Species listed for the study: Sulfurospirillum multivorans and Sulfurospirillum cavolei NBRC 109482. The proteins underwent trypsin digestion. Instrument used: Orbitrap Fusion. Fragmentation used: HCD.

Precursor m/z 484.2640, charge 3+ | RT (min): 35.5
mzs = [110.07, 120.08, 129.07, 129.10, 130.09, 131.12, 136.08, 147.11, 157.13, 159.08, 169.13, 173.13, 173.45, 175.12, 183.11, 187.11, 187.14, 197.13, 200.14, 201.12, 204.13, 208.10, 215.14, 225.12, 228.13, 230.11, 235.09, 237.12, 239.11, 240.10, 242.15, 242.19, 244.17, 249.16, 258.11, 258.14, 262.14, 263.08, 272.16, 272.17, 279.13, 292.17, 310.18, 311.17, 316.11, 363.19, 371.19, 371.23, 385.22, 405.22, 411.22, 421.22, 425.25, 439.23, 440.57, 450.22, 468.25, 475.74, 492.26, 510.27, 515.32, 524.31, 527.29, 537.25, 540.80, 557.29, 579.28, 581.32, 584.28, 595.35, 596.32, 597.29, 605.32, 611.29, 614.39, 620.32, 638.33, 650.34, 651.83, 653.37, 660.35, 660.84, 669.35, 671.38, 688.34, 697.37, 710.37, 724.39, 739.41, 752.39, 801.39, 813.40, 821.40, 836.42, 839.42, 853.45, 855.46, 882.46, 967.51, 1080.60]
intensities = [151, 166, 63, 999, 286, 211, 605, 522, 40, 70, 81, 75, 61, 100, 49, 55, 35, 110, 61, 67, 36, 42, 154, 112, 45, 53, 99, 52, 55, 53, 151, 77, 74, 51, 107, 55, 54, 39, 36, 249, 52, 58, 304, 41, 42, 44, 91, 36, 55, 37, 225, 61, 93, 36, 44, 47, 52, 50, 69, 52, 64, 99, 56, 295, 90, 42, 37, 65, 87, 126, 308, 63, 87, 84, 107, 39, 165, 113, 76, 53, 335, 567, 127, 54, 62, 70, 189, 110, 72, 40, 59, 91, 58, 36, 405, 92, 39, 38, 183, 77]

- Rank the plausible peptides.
  IQELKDEALTYK (prob. 99%)

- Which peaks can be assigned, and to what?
  y1-H2O	129.10
y1-NH3	130.09
Imm-Y	136.08
y1	147.11
internal LT-CO	187.14
internal LT-H2O	197.13
internal LT	215.14
b2-NH3	225.12
internal QE-CO	230.11
internal QE-H2O	240.10
b2	242.15
internal LK	242.19
internal QE	258.11
y2-H2O	292.17
y2	310.18
internal DEA	316.11
b3	371.19
internal ELK	371.23
y3	411.22
y8-NH3++	475.74
y4	524.31
y9++	540.80
y5	595.35
y10-H2O++	596.32
y10++	605.32
y11-H2O++	660.35
y11-NH3++	660.84
y11++	669.35
b6-NH3	710.37
y6	724.39
y7-H2O	821.40
y7	839.42
y8	967.51
y9	1080.60

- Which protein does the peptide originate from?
  Sec-independent protein translocase protein TatB homolog (SMUL_2066, A0AA86AME4, Sulfurospirillum multivorans), residues 56 to 67.